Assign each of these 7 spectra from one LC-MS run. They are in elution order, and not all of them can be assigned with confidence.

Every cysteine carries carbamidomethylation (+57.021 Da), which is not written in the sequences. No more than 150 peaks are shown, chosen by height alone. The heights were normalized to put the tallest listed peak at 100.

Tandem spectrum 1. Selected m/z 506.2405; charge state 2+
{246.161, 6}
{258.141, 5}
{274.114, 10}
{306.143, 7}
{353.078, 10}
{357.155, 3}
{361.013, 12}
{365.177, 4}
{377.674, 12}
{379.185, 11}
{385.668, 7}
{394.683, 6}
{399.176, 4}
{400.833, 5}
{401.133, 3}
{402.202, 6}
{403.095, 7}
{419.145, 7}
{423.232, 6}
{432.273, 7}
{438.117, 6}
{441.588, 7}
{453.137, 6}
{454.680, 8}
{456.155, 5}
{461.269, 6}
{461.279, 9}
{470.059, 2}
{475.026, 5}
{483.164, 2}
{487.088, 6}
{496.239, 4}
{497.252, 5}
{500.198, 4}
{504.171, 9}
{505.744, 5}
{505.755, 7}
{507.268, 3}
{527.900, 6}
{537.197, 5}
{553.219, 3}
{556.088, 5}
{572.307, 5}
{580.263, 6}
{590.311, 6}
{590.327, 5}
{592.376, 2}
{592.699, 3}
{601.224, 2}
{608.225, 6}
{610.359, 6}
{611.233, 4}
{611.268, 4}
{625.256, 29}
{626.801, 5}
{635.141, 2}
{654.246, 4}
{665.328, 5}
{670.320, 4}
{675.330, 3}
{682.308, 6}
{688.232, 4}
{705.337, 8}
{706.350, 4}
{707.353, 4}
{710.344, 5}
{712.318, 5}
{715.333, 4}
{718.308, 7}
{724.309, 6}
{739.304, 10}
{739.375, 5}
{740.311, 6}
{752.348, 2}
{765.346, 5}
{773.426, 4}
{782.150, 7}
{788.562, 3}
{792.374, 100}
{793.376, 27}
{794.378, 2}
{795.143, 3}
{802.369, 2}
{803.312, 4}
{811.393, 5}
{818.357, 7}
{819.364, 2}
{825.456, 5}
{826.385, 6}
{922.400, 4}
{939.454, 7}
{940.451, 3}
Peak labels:
y2-NH3	258.141
b3	306.143
y4	461.269
p^2	505.744
y5	590.311
y6	705.337
y7	792.374
y7+i	793.376
y7+2i	794.378
Hits:
1) AFSDESVQK via the M+1 peak | good
Elemental formula: C43H67N11O17 | Monoisotopic mass: 1009.4716 Da | Source protein: non-chaperonin molecular chaperone ATPase (C5L36_0B04100, A0A099P4B9) | Taxon: Pichia kudriavzevii | Residues the ladder does not order: A1-F2, S6-K9

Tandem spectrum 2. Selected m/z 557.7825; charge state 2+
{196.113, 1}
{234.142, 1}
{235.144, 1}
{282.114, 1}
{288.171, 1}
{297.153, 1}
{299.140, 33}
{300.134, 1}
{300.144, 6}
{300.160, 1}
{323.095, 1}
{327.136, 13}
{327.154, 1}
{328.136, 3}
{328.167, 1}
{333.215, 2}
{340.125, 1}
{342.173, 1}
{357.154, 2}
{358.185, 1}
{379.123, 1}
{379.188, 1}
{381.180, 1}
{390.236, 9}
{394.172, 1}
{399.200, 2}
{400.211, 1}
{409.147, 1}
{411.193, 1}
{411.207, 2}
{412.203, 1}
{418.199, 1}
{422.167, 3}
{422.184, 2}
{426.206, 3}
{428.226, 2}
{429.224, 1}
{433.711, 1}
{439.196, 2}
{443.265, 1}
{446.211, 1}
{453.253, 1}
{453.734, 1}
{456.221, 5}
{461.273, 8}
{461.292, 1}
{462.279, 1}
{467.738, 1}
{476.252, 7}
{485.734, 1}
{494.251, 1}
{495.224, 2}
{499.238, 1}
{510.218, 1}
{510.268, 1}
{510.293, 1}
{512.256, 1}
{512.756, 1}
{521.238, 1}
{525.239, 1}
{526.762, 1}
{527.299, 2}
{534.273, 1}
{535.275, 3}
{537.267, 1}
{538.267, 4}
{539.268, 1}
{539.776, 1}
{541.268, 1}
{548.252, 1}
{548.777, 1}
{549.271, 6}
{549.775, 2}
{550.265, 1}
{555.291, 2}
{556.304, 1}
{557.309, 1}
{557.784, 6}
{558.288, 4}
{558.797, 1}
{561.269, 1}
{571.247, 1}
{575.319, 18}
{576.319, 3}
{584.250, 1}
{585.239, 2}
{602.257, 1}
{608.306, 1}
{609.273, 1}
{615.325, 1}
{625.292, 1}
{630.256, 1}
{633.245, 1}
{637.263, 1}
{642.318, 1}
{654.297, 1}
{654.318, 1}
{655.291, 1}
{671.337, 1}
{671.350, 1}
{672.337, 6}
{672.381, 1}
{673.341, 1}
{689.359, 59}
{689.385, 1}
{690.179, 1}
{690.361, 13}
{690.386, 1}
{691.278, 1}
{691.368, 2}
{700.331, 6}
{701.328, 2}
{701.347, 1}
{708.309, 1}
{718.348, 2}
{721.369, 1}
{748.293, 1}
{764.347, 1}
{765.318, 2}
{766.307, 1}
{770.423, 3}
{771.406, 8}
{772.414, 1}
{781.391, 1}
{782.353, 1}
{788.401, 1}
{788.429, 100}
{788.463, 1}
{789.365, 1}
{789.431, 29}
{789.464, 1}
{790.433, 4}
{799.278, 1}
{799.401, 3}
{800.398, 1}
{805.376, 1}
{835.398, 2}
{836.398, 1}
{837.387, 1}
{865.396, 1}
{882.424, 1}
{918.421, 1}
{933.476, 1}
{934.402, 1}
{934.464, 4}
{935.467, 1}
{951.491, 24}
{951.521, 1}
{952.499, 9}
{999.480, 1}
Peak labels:
y2	234.142
a2	299.140
int(NNA)	300.134
a2+i	300.144
b2	327.136
b2+i	328.136
y3	333.215
int(NNAG)	357.154
y4	390.236
int(VNNA)	399.200
b3	426.206
y5-H2O	443.265
y5	461.273
y5+i	462.279
y9-NH3^2	467.738
y9^2	476.252
p-H2O^2	548.777
p-NH3^2	549.271
p-NH3^2+i	549.775
p^2	557.784
p^2+i	558.288
y6	575.319
y6+i	576.319
b5-NH3	637.263
b5	654.297
y7-H2O	671.350
y7-NH3	672.337
y7-NH3+i	673.341
y7	689.359
y7+i	690.361
y7+2i	691.368
b6-NH3	708.309
b7-H2O	764.347
b7-NH3	765.318
y8-H2O	770.423
y8-NH3	771.406
y8-NH3+i	772.414
b7	782.353
y8	788.429
y8+i	789.431
y8+2i	790.433
y9-H2O	933.476
y9-NH3	934.464
y9-NH3+i	935.467
y9	951.491
y9+i	952.499
Hits:
1) YYVNNAGVSK | firm
Elemental formula: C50H75N13O16 | Monoisotopic mass: 1113.5455 Da | Error: +4.5 ppm | Residues the ladder does not order: S9-K10

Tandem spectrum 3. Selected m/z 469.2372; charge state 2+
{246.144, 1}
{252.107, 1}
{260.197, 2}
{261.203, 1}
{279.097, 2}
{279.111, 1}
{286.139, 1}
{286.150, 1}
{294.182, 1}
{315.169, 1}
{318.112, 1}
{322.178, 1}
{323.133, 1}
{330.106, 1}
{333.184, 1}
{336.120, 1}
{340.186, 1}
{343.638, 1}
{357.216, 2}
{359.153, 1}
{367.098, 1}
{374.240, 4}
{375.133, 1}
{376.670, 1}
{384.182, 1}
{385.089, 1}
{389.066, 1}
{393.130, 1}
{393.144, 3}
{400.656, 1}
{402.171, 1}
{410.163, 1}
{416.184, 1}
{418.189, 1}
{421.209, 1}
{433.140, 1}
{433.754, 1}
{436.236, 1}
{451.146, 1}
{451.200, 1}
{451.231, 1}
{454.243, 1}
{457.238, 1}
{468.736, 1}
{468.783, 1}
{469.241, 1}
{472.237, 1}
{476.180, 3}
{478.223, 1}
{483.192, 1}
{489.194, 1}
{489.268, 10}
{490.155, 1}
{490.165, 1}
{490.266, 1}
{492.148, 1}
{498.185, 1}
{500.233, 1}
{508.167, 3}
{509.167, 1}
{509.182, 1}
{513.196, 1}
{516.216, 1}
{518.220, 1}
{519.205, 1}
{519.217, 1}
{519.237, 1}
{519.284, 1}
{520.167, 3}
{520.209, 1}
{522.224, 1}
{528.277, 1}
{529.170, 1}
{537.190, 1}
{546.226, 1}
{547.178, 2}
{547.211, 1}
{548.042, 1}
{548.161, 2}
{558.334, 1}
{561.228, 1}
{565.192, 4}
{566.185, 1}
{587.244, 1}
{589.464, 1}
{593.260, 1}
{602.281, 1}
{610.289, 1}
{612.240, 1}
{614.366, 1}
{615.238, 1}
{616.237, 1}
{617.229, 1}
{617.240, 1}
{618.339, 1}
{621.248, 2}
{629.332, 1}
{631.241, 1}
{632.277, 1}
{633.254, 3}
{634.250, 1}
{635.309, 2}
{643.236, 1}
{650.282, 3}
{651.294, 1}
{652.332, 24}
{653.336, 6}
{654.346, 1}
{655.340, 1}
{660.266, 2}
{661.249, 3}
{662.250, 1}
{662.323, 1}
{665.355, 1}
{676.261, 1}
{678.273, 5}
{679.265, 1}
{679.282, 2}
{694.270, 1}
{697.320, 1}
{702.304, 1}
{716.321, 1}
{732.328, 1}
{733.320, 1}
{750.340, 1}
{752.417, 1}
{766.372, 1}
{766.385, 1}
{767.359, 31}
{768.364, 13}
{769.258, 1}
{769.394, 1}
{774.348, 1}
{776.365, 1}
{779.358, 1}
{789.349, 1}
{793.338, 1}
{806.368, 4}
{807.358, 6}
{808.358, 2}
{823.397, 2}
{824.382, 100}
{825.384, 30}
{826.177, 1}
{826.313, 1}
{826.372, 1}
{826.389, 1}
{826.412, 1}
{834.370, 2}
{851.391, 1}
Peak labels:
y2	260.197
int(DY)	279.097
b3	286.139
int(GDY)	336.120
y3-NH3	357.216
y3	374.240
y6^2	384.182
int(YN(deam)N)	393.144
int(GDYN(deam))	451.146
y4-NH3	472.237
y4	489.268
int(DYN(deam)N)	508.167
int(DYN(deam)N)+i	509.167
b5-H2O	546.226
b5-NH3	547.211
y5-NH3	635.309
a6	650.282
y5	652.332
y5+i	653.336
b6-H2O	660.266
b6-NH3	661.249
b6-NH3+i	662.250
b6	678.273
b6+i	679.282
y6	767.359
y6+i	768.364
y7-H2O	806.368
y7-NH3	807.358
y7-NH3+i	808.358
y7	824.382
y7+i	825.384
Hits:
1) LGDYN(deam)NLK | good
2) LGDYNN(deam)LK | speculative
The peaks do not settle the modification site.
Elemental formula: C41H64N10O15 | Monoisotopic mass: 936.4553 Da | Error: +4.9 ppm | Residues the ladder does not order: L7-K8

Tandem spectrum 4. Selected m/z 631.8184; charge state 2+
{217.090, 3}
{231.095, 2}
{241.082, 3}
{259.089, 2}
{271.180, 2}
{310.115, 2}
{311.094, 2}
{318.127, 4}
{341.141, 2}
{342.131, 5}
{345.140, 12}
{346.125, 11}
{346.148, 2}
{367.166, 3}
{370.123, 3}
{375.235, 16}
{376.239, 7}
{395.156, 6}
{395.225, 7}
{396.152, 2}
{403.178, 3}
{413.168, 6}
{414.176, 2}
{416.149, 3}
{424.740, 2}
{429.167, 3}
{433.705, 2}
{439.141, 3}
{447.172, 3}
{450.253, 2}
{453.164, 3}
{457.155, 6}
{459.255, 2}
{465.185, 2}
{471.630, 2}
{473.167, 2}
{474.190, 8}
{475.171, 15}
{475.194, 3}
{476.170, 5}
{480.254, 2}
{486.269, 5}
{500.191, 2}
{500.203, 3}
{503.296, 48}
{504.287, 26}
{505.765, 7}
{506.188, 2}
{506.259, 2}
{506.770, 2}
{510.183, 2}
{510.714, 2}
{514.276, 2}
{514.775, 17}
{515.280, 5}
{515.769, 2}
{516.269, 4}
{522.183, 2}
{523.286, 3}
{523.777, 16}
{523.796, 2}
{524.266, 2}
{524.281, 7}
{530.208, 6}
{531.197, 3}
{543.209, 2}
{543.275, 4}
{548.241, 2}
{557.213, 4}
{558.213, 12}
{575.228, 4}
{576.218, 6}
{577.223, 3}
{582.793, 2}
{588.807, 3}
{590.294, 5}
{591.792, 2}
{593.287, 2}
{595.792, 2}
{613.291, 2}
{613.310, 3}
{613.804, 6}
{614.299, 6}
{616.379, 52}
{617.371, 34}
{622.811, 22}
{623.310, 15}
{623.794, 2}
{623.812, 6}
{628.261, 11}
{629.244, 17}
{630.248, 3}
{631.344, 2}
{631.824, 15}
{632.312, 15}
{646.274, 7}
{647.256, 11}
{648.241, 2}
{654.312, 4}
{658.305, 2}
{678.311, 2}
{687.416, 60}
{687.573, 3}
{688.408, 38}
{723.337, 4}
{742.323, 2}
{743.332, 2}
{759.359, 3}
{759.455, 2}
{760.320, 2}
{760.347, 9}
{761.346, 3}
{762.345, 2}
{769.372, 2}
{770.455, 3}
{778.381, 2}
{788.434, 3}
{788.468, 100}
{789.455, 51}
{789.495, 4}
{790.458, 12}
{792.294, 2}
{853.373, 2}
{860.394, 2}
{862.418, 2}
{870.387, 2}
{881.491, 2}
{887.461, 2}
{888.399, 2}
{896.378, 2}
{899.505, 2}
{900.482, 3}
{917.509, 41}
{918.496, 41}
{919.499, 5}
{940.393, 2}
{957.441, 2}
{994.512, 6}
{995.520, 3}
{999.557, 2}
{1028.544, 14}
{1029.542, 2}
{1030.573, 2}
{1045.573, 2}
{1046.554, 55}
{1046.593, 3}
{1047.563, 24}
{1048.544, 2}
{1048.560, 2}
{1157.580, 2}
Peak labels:
y2-NH3	271.180
a3	318.127
b3	346.125
y3	375.235
y3+i	376.239
a4	447.172
y8-H2O^2	450.253
b4-H2O	457.155
y8^2	459.255
b4	475.171
b4+i	476.170
y4-NH3	486.269
y4	503.296
y9-H2O^2	514.775
y9-H2O^2+i	515.280
y9^2	523.777
y9^2+i	524.281
b5-H2O	558.213
b5	576.218
b5+i	577.223
y5	616.379
p-H2O^2	622.811
p-H2O^2+i	623.310
p-H2O^2+2i	623.812
b6-H2O	629.244
b6-H2O+i	630.248
b6	647.256
y6	687.416
b7-H2O	742.323
b7-H2O+i	743.332
b7	760.347
b7+i	761.346
b7+2i	762.345
y7-H2O	770.455
y7	788.468
b8-H2O	870.387
b8	888.399
y8-H2O	899.505
y8-NH3	900.482
y8	917.509
y9-H2O	1028.544
y9-H2O+i	1029.542
y9	1046.554
y9+i	1047.563
y9+2i	1048.560
y10-H2O	1157.580
Hits:
1) SEQ(deam)ETAIQSIR | firm
Elemental formula: C51H87N15O22 | Monoisotopic mass: 1261.6150 Da | Error: +5.7 ppm | Residues the ladder does not order: S1-E2, S9-R11

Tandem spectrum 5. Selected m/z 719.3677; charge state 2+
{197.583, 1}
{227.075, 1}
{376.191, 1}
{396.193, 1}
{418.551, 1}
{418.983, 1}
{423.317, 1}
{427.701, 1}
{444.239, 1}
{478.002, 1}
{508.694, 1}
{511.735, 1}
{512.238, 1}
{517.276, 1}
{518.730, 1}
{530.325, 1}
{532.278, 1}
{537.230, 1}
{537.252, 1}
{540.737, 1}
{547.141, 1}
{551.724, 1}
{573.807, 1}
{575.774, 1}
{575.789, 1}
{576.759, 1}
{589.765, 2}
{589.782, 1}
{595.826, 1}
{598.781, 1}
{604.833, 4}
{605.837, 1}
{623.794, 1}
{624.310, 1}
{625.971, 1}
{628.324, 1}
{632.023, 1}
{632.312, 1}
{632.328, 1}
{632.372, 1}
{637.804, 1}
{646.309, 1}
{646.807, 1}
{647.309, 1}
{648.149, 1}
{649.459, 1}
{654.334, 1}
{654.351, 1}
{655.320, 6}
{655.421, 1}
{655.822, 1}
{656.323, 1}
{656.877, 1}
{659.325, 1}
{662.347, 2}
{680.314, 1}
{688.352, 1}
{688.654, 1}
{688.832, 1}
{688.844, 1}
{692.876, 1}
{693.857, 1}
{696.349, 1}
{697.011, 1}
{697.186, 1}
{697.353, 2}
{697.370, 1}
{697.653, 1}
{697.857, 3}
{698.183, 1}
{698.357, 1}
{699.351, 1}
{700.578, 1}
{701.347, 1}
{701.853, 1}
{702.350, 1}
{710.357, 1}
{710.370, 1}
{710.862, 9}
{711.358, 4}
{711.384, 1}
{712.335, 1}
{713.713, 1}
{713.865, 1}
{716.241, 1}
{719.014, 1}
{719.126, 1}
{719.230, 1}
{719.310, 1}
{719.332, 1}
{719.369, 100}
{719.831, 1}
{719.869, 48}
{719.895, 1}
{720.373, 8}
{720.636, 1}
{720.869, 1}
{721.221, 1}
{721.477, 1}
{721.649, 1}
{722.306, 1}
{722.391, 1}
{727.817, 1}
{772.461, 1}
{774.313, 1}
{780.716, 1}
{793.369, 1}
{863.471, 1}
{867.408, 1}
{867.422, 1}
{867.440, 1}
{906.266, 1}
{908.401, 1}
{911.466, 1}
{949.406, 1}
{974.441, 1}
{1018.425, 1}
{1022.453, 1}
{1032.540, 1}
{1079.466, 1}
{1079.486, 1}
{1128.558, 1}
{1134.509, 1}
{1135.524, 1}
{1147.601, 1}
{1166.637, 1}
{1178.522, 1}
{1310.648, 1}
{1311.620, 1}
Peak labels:
b4-H2O	396.193
y5	530.325
y11-H2O^2	595.826
y11^2	604.833
b6	628.324
y12^2	662.347
p-H2O^2	710.357
p-NH3^2	710.862
p-NH3^2+i	711.358
p^2	719.369
p^2+i	719.869
p^2+2i	720.373
p^2+3i	720.869
y7-NH3	793.369
b8	908.401
y8	911.466
b9	1022.453
b10	1079.466
b11	1178.522
Hits:
1) NDLAITLENGVLK, carrying a calcium ion in place of two protons (+37.947 Da) at an undetermined site | good
Source protein: Cell wall protein PIR5 (BOH78_2721, A0A099P456) | Taxon: Pichia kudriavzevii

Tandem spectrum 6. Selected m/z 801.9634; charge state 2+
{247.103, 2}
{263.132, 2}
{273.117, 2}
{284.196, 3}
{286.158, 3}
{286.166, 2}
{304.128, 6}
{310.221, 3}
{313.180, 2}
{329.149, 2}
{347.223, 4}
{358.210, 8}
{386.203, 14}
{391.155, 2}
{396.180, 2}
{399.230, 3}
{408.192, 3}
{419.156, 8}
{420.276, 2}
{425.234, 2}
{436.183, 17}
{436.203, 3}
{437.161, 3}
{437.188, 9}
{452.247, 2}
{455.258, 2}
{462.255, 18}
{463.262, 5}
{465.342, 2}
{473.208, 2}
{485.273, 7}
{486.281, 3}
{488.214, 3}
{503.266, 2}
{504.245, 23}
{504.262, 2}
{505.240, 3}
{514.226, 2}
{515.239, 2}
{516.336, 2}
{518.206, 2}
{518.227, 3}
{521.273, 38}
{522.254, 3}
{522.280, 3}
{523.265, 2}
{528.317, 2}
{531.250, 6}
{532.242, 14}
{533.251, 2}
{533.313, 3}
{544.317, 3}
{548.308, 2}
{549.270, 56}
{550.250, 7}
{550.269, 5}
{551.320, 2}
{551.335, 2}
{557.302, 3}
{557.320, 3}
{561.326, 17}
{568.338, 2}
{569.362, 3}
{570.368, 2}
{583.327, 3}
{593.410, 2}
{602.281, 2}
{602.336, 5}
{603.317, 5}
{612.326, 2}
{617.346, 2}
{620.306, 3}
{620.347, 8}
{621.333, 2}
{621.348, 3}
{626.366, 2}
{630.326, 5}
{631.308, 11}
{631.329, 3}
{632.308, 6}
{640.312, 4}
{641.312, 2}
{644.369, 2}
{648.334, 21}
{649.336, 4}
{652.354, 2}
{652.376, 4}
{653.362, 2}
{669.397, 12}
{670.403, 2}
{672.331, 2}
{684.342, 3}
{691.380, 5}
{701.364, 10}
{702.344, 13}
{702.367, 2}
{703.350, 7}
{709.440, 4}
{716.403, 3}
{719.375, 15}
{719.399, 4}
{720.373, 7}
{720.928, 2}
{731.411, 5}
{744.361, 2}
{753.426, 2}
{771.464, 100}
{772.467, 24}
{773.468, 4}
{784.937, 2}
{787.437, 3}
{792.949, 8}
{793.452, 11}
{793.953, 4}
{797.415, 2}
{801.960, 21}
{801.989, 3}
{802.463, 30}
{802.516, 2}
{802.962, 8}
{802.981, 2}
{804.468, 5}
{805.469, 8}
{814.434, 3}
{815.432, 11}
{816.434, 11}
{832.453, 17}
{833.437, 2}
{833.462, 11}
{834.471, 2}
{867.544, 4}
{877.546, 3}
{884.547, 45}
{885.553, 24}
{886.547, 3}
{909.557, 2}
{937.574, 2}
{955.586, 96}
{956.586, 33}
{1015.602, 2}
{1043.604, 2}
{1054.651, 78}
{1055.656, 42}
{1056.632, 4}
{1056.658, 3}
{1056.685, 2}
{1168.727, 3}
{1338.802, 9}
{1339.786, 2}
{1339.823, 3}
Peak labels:
int(IVA)	284.196
b3-H2O	304.128
int(TGNI)	386.203
a4	408.192
b4-NH3	419.156
b4	436.183
b4+i	437.188
y4	462.255
y4+i	463.262
a5	521.273
a5+i	522.280
b5-NH3	532.242
b5	549.270
b5+i	550.269
y5	561.326
b6-H2O	630.326
b6-NH3	631.308
b6-H2O+i	631.329
b6-NH3+i	632.308
b6	648.334
b6+i	649.336
a7	691.380
b7-H2O	701.364
b7-NH3	702.344
b7-H2O+i	702.367
b7-NH3+i	703.350
b7	719.375
b7+i	720.373
y7	771.464
y7+i	772.467
y7+2i	773.468
p-H2O^2	792.949
p-NH3^2	793.452
p-NH3^2+i	793.953
p^2	801.960
p^2+i	802.463
p^2+2i	802.962
a8	804.468
b8-NH3	815.432
b8-NH3+i	816.434
b8	832.453
b8+i	833.462
b8+2i	834.471
y8	884.547
y8+i	885.553
y9-H2O	937.574
y9	955.586
y9+i	956.586
y10	1054.651
y10+i	1055.656
y10+2i	1056.658
y13	1338.802
Hits:
1) YTGNIVALPIVN(deam)SLK | firm
Elemental formula: C74H123N17O22 | Monoisotopic mass: 1601.9029 Da | Error: +5.9 ppm | Residues the ladder does not order: Y1-T2, G3-N4, P9-I10, N12-K15

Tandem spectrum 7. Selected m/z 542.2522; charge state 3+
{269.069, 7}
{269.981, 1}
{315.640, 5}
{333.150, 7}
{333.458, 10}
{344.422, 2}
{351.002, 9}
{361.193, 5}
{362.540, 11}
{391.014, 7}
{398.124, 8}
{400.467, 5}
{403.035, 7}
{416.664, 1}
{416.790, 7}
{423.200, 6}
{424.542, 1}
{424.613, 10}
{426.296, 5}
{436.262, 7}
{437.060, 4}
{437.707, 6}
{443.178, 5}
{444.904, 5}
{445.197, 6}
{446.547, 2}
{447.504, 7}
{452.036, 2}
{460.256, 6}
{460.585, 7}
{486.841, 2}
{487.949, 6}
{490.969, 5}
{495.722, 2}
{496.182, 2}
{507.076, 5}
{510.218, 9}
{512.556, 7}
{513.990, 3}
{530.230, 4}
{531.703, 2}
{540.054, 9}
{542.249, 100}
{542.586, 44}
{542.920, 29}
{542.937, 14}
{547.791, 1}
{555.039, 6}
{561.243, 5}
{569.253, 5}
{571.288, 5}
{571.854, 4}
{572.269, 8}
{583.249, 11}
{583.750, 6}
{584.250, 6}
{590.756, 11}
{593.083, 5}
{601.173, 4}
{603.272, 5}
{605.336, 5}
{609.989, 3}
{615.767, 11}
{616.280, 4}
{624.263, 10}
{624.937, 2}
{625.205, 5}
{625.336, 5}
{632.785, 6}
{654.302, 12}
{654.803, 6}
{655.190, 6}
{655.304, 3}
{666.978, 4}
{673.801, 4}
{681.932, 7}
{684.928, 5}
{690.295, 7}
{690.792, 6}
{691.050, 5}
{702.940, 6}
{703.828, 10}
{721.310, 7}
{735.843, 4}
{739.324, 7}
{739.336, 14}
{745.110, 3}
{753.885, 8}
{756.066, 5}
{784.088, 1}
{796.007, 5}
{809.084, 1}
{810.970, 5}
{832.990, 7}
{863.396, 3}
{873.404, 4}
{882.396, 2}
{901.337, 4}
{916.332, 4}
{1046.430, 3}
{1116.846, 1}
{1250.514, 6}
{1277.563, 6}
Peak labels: nothing assigned
Hits: no reliable match

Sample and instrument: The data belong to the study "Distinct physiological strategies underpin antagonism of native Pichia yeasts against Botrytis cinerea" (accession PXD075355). The study's record names Pichia kudriavzevii and Pichia kluyveri. The study examines the physiological strategies by which native Pichia yeasts antagonise the grey mould fungus Botrytis cinerea. Proteomes of Pichia kluyveri and Pichia kudriavzevii grown in mono-culture were profiled by label-free proteomics; only one run per species is deposited here. Sample details: material: cells from culture; treatment: mono-culture. The proteins had been digested by trypsin. Acquisition was done on timsTOF Pro.